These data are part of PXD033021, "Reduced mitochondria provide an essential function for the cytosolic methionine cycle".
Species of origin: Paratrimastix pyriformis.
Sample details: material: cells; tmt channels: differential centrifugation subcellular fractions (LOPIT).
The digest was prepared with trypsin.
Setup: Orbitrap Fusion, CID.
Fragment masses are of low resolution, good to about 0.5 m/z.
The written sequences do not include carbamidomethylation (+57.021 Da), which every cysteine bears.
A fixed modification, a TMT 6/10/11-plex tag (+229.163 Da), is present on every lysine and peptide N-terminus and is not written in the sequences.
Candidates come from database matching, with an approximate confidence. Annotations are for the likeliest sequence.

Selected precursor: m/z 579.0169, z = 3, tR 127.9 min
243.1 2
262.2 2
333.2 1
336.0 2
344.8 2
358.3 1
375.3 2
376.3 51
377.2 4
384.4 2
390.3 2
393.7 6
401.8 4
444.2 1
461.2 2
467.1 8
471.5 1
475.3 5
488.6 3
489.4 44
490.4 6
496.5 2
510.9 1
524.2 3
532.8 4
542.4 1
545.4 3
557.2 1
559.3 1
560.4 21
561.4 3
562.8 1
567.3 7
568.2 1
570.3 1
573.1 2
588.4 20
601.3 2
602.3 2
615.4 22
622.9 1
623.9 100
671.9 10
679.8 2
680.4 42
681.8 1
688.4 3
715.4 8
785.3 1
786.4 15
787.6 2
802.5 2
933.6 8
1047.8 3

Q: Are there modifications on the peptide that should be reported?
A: No modifications to list.

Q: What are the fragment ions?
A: y(1) +K at 376.3 | y(2) +I at 489.4 | y(3) +A at 560.4 | y(5) +NQ at 802.5 | y(5)^2 at 401.8 | y(6)^2 +F at 475.3 | y(8)^2 +LA at 567.3 | b(3) +MAI at 545.4 | b(5) +GL at 715.4 | b(6) +A at 786.4 | b(6)^2 at 393.7 | b(7) +F at 933.6 | b(8)^2 +N at 524.2 | b(9)^2 +Q at 588.4 | b(10)^2 +A at 623.9 | b(11)^2 +I at 680.4 | prec-H2O^3 at 573.1 | y(1) isotope at 377.2 | y(2) isotope at 490.4 | y(3) isotope at 561.4 | b(6) isotope at 787.6

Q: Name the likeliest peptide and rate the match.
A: MAIGLAFNQAIK (0.99)

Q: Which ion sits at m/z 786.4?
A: The ion b(6) gives the peak at m/z 786.4; it corresponds to the first 6 residues (MAIGLA), charge 1+.